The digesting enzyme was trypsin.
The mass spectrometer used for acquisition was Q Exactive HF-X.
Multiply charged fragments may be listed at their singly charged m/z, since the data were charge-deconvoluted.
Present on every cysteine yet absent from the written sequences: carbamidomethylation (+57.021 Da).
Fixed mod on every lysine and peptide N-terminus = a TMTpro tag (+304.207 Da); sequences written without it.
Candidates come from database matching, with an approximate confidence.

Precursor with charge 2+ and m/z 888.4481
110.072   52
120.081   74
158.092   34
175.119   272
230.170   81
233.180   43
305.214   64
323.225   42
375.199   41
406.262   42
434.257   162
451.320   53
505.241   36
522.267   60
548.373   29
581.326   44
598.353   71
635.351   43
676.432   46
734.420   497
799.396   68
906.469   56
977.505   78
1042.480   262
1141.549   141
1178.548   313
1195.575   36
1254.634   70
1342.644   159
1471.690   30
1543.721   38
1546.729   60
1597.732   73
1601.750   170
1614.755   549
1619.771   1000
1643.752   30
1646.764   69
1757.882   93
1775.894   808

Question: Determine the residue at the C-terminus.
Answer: R, arginine.

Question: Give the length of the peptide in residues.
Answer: Residues: 12.

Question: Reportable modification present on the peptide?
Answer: Yes: dioxidation on W3.

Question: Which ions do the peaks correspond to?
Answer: 175.119 y(1) +R; 375.199 y(3) +AE; 522.267 y(4) +F; 635.351 y(5) +I; 734.420 y(6) +V; 906.469 y(8) +GD; 977.505 y(9) +A; 1195.575 y(10) +W(+31.99); 1342.644 y(11) +F; 434.257 b(1) +E; 581.326 b(2) +F; 799.396 b(3) +W(+31.99); 1042.480 b(6) +AGD; 1141.549 b(7) +V; 1254.634 b(8) +I; 158.092 y(1)-NH3; 505.241 y(4)-NH3; 1178.548 y(10)-NH3; 406.262 a(1); 1775.894 p; 120.081 immonium F; 305.214 tag ion

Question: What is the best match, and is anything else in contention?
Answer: EFW(+31.99)AGDVIFAER (90%)

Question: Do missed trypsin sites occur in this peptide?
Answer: Zero missed sites.

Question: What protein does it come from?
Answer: [histone H3]-lysine(4) N-trimethyltransferase (SMYD1, A0A9F2WFV7), residues 21 to 32.

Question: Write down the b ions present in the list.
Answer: b1, b2, b3, b6, b7 and b8.

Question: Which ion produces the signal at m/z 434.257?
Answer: The signal at m/z 434.257 is annotated b(1): the first residue (E), charge 1+.